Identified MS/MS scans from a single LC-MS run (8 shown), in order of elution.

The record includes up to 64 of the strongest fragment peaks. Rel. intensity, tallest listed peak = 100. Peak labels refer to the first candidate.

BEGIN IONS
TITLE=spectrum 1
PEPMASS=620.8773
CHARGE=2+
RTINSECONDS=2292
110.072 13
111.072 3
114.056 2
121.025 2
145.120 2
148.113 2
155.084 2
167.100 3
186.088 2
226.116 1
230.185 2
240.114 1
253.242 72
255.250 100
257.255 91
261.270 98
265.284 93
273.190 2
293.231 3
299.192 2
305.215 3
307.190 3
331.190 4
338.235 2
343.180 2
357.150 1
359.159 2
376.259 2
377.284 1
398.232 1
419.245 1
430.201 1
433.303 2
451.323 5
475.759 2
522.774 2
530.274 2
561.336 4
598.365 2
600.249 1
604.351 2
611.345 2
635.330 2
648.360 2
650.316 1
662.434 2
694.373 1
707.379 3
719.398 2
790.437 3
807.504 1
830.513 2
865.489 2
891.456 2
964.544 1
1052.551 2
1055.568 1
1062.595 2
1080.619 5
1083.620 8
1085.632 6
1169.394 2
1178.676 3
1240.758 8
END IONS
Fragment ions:
y_1	451.323
y_6	865.489
b_1	376.259
b_3	561.336
b_4	648.360
b_5	719.398
b_6	790.437
cleaved tag	305.215
Ranked matches: {"[TMTpro]-AGQSAAK[TMTpro]": "90%"}
Calculated monoisotopic mass: 1239.7432 Da; Precursor mass error: -2.6 ppm; Bond coverage: 5 of 6; Order not shown by the fragments: G2-Q3

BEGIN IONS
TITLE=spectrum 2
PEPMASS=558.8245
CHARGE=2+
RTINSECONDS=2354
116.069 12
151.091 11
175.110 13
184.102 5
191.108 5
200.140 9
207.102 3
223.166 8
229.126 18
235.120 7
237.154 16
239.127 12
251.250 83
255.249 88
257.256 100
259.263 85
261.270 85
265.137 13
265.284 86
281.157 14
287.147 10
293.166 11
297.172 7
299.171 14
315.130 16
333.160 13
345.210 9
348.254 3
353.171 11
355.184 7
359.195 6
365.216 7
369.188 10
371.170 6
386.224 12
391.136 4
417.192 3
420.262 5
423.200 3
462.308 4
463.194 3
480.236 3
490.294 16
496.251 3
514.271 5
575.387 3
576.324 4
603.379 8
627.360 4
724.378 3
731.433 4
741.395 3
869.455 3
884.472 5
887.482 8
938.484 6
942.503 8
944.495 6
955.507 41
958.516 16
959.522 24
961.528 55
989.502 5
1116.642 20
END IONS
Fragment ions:
y_4	514.271
y_5	627.360
y_6	741.395
b_2	490.294
b_3	603.379
b_4	731.433
y_3-NH3	369.188
y_6-NH3	724.378
a_1	348.254
a_2	462.308
a_3	575.387
precursor	1116.642
Ranked matches: {"[TMTpro]-ANIQPNR": "90%"}
Calculated monoisotopic mass: 1115.6372 Da; Precursor mass error: -2.5 ppm; Bond coverage: 4 of 6; Organism: Cricetulus griseus; Order not shown by the fragments: P5-R7

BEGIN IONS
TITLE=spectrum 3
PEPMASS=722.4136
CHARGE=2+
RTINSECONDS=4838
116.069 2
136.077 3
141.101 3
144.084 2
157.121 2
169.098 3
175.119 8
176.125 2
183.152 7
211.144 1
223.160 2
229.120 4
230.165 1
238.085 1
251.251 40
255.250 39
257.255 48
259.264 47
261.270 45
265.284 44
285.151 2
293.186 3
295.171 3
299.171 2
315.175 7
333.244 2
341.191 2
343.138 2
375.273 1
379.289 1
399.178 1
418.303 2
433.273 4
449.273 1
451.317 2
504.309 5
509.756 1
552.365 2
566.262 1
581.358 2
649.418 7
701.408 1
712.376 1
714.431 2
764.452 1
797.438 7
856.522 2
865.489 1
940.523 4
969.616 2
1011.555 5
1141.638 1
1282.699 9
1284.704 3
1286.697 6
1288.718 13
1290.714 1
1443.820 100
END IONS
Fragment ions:
y_1	175.119
y_9	940.523
y_10	1011.555
b_1	433.273
b_2	504.309
b_6	856.522
b_7	969.616
y_7-H2O	712.376
precursor	1443.820
Ranked matches: {"[TMTpro]-QAPIAALGQDR": "90%"}
Calculated monoisotopic mass: 1442.8166 Da; Precursor mass error: -2.7 ppm; Bond coverage: 5 of 10; Order not shown by the fragments: P3-A6, G8-D10

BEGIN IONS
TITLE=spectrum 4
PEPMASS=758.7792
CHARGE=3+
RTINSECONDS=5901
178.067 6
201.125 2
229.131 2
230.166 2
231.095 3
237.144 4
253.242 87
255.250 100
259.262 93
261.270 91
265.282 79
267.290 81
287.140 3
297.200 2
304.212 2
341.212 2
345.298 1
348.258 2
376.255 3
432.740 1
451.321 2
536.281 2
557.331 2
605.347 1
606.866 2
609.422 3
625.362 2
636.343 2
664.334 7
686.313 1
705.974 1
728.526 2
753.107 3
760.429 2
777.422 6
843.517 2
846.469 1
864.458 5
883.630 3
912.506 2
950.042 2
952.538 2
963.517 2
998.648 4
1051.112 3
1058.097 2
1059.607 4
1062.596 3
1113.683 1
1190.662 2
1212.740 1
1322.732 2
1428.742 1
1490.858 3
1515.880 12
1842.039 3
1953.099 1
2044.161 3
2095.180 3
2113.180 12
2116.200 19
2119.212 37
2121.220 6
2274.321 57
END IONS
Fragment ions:
y_1	451.321
y_2	883.630
y_3	998.648
y_4	1113.683
y_4^2	557.331
y_5	1212.740
y_5^2	606.866
y_11^2	950.042
b_1	376.255
b_2	536.281
b_3	664.334
b_4	777.422
b_5	864.458
b_6	963.517
b_7	1062.596
b_11^2	912.506
a_1	348.258
a_3	636.343
precursor-NH3^3	753.107
precursor	2274.321
Ranked matches: {"[TMTpro]-AC[Carbamidomethyl]QLSVVVDDK[TMTpro]K[TMTpro]": "90%"}
Calculated monoisotopic mass: 2273.3235 Da; Precursor mass error: -3.4 ppm; Bond coverage: 11 of 11; Order not shown by the fragments: none

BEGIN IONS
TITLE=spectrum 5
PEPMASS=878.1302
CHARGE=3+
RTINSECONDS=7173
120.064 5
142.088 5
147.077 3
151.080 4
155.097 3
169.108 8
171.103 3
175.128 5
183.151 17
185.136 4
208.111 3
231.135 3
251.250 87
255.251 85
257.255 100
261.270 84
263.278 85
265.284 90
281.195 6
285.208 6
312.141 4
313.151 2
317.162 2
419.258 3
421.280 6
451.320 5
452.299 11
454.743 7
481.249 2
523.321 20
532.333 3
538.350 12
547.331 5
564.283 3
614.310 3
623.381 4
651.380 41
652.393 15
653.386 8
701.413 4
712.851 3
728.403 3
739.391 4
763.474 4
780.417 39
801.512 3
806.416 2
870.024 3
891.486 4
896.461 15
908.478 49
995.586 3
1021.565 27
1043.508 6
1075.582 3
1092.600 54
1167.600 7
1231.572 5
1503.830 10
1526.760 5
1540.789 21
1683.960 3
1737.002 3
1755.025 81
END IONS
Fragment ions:
y_1	451.320
y_2	538.350
y_3	652.393
y_5	896.461
y_6	1043.508
y_8	1231.572
y_11	1540.789
y_12^2	806.416
b_2	523.321
b_3	651.380
b_4	780.417
b_5	908.478
b_6	1021.565
b_7	1092.600
b_7-NH3	1075.582
a_3	623.381
Ranked matches: {"[TMTpro]-FAQEQIAPLVSTM[Oxidation]DENSK[TMTpro]": "99%"}
Calculated monoisotopic mass: 2631.3711 Da; Precursor mass error: -0.9 ppm; Bond coverage: 12 of 17; Order not shown by the fragments: F1-A2, P8-V10, S11-T12, D14-E15

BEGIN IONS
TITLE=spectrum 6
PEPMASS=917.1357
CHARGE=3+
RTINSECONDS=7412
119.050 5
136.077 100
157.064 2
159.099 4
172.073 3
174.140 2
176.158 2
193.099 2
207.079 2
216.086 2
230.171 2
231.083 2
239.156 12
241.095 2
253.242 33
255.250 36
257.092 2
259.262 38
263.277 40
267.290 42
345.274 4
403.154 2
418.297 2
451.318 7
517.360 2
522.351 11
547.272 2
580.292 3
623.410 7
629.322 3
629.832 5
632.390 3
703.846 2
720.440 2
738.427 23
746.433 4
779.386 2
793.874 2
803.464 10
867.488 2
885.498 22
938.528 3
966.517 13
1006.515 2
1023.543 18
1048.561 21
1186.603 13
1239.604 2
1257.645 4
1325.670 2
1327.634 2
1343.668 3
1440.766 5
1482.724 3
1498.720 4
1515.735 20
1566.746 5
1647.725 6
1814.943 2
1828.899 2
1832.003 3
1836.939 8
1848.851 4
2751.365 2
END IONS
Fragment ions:
y_1	451.318
y_2	522.351
y_3	623.410
y_4	738.427
y_5	885.498
y_6	1048.561
b_1	418.297
b_2	517.360
b_3	632.390
b_4	746.433
b_5	803.464
b_6	966.517
b_7	1023.543
b_8	1186.603
b_9	1257.645
b_12	1515.735
y_5-H2O	867.488
b_7-NH3	1006.515
b_10-NH3	1327.634
b_12-NH3	1498.720
a_6	938.528
internal NG	172.073
immonium Y	136.077
Ranked matches: {"[TMTpro]-IVDNGYGYASNGSVYFDTAK[TMTpro]": "99%"}
Calculated monoisotopic mass: 2748.3892 Da; Precursor mass error: -1.4 ppm; Bond coverage: 16 of 19; Order not shown by the fragments: S10-G12, S13-V14

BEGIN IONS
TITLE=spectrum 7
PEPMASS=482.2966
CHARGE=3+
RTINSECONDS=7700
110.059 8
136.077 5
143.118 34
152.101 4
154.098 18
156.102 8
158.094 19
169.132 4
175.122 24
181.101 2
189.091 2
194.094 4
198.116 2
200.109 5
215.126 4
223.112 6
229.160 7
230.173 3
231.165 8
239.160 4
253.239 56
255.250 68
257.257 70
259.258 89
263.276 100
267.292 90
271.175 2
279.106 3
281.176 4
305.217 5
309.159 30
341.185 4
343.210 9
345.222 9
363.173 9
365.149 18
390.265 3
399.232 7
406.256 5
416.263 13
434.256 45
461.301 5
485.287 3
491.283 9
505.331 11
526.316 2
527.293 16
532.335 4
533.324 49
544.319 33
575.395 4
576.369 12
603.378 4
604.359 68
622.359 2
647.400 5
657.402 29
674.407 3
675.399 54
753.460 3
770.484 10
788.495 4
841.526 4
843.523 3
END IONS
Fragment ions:
y_1	175.122
y_3	345.222
y_4	416.263
y_5	544.319
y_6	657.402
y_7	770.484
y_8	841.526
b_1	434.256
b_2	533.324
b_3	604.359
b_4	675.399
b_5	788.495
y_1-NH3	158.094
y_2-NH3	271.175
y_4-NH3	399.232
y_5-NH3	527.293
y_7-NH3	753.460
a_1	406.256
a_2	505.331
a_3	576.369
a_4	647.400
Ranked matches: {"[TMTpro]-EVAALLQAGIR": "99%"}
Calculated monoisotopic mass: 1443.8734 Da; Precursor mass error: -3.8 ppm; Bond coverage: 9 of 10; Order not shown by the fragments: G9-I10

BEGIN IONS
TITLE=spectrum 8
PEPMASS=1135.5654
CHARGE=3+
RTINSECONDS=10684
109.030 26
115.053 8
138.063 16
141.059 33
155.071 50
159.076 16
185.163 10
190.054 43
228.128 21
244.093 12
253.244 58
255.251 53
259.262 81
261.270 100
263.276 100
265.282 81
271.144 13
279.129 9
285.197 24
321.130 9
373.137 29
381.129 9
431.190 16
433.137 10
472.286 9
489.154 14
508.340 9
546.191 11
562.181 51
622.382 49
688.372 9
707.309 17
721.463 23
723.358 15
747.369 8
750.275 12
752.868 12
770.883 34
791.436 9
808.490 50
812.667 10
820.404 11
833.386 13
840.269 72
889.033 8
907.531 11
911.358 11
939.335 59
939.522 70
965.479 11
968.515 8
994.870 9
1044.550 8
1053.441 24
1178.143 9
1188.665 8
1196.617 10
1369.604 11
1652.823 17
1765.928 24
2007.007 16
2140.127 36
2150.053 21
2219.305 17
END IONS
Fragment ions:
y_2	508.340
y_3	622.382
y_5	808.490
y_6	939.522
b_1	190.054
b_3	433.137
b_4	562.181
b_6	840.269
b_7	939.335
internal NEE	373.137
Ranked matches: {"[Acetyl]-M[Oxidation]NEEYDVIVLGTGLTEC[Carbamidomethyl]ILSGIMSVNGK[TMTpro]": "90%"}
Calculated monoisotopic mass: 3403.6886 Da; Precursor mass error: -4.2 ppm; Bond coverage: 9 of 27; Order not shown by the fragments: N2-E3, Y5-D6, I8-I22, S24-V25, G27-K28

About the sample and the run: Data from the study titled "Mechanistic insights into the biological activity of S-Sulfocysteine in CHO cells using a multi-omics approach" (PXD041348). Sampled organism(s): Cricetulus griseus. Cell pellets lysed in RIPA, reduced/alkylated, on-bead trypsin digestion (KingFisher), TMTpro 16plex labeling, mixed, high-pH reversed-phase fractionation; nanoLC on Aurora C18 column with timsTOF Pro in DDA-PASEF positive mode. Sample details: run type: fraction series; strain: CHO-K1 GS; material: cells; extract: tryptic peptides, high pH reversed-phase fraction; fraction: fraction 3. Enzymatic digestion was performed using trypsin. Spectrometer: timsTOF Pro.